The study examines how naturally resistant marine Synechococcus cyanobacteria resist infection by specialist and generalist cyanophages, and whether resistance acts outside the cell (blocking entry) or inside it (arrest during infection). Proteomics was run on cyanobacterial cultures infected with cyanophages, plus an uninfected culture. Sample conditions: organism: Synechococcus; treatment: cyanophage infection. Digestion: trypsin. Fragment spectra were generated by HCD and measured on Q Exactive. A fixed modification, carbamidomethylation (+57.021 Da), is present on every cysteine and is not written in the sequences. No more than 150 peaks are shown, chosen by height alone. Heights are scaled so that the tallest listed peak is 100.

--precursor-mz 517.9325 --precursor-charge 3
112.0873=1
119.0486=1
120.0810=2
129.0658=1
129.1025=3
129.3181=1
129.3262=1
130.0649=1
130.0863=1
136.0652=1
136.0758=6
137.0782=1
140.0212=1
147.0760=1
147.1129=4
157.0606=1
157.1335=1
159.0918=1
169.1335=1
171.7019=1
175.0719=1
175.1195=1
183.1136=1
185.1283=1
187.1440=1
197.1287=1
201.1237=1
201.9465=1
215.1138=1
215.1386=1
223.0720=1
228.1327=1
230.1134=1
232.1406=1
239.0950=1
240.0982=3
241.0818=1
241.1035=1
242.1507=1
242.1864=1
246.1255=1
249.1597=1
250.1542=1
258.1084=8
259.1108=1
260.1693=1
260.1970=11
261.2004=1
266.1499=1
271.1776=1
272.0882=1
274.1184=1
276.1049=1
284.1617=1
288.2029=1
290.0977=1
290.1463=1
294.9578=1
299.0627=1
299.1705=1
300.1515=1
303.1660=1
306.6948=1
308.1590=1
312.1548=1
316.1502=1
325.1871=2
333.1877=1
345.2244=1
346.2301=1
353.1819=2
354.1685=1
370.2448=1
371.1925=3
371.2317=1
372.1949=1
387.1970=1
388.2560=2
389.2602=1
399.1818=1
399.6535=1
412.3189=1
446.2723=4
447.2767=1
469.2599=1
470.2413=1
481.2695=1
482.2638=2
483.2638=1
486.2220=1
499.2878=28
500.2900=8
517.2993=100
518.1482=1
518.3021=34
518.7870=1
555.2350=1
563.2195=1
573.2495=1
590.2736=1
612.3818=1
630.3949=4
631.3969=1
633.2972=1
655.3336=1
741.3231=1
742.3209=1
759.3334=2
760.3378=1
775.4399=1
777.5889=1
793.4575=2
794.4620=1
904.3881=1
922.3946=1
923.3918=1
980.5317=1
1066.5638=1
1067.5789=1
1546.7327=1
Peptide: SSDPVSWYLATIGR
P(correct): 0.99
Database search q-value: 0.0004; Order not fixed by the main ion series: P4-V5, L9-A10
Matched peaks:
- R-NH3 immonium, 112.0873
- Y immonium, 136.0758
- Y immonium isotope, 137.0782
- a2, 147.0760
- b2-H2O, 157.0606
- W immonium, 159.0918
- b2, 175.0719
- y1, 175.1195
- y2-NH3, 215.1138
- y2, 232.1406
- y5-H2O++, 250.1542
- internal PVS-H2O, 266.1499
- b3-H2O, 272.0882
- internal PVS, 284.1617
- b3, 290.0977
- y6-H2O++, 306.6948
- internal DPV, 312.1548
- y3, 345.2244
- y3 isotope, 346.2301
- y4, 446.2723
- y4 isotope, 447.2767
- internal PVSW, 470.2413
- y8-H2O++, 481.2695
- b5, 486.2220
- b6-H2O, 555.2350
- b6, 573.2495
- y6-H2O, 612.3818
- y6, 630.3949
- y6 isotope, 631.3969
- b7-H2O, 741.3231
- b7-H2O isotope, 742.3209
- b7, 759.3334
- b7 isotope, 760.3378
- y7-H2O, 775.4399
- y7, 793.4575
- y7 isotope, 794.4620
- b8-H2O, 904.3881
- b8, 922.3946
- b8 isotope, 923.3918
- y9, 1066.5638